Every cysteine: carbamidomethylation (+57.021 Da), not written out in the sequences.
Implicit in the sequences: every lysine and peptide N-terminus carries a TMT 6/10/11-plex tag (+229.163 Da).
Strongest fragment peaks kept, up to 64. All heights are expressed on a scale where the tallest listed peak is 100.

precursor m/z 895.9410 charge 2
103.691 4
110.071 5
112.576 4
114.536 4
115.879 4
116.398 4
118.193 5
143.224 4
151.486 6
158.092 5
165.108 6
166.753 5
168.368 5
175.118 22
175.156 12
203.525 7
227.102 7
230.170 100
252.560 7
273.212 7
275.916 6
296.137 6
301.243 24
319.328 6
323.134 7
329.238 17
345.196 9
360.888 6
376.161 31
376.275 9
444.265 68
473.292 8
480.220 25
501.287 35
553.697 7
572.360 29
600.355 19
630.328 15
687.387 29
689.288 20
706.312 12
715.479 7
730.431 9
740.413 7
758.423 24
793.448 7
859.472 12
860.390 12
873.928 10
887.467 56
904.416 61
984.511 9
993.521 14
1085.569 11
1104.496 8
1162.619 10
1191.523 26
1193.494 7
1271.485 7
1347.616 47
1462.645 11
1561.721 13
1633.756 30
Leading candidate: VDGVSAEPTPESW[Dioxidation]R
Posterior probability: 90%
Theoretical neutral mass: 1789.8685 Da
Matched intensity: 73%
Bond coverage: 11 of 13
From protein: Long-chain fatty acid transport protein 2 (Slc27a2, O35488)
Position in protein: 198-211
Taxon: Mus musculus
Peaks accounted for: cleaved tag = 230.170, b2 = 444.265, y7 = 904.416, b7 = 887.467, y12 = 1347.616, b3 = 501.287, y2-NH3 = 376.161, a4 = 572.360, b5 = 687.387, y10 = 1191.523, y3 = 480.220, a1 = 301.243, b6 = 758.423, y1 = 175.118, y5-NH3 = 689.288, b4 = 600.355, b1 = 329.238, a7 = 859.472, y5 = 706.312, y13 = 1462.645, b9 = 1085.569, b8 = 984.511, a6 = 730.431, y9 = 1104.496, a3 = 473.292, b6-H2O = 740.413, internal-EP = 227.102, y1-NH3 = 158.092

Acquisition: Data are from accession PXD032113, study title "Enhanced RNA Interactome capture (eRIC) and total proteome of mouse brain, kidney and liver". Sample source (organism): Mus musculus. Recorded for this sample: strain: C57BL/6J; genotype: wild type. Proteins were cut into peptides with trypsin. Instrument: Orbitrap Fusion Lumos.